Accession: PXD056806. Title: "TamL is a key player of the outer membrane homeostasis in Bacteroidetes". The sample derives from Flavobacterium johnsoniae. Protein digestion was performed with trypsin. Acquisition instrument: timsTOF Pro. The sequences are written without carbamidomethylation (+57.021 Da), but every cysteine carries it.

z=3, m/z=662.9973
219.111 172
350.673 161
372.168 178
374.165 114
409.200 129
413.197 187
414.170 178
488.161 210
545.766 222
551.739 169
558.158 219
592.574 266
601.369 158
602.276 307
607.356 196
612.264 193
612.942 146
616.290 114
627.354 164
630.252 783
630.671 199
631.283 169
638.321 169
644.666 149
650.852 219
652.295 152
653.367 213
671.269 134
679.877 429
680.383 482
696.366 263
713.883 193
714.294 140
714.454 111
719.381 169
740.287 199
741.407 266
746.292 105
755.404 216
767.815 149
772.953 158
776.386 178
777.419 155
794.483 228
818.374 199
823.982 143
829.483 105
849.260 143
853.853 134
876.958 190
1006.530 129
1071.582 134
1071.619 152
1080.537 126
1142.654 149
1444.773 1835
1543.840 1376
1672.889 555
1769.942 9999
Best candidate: GCPEVSSQALEDLKVQAR (highly likely, 90%)
Chemical formula: C82H139N25O30S
Calculated mass: 1985.9840 Da
Explained intensity: 65%
Bonds covered: 10 of 17
Species: Flavobacterium johnsoniae
Measured neutral mass: 1985.970 Da
Stretches of unproven order: G1-C2, S7-Q8, L10-E11, K14-R18
Assignments: 374.165: internal SSQA | 601.369: y5 | 627.354: y11-NH3++ | 630.252: b6 | 713.883: y13-H2O++ | 714.454: y6 | 829.483: y7 | 876.958: y16-NH3++ | 1071.619: y9 | 1142.654: y10 | 1444.773: y13 | 1543.840: y14 | 1672.889: y15 | 1769.942: y16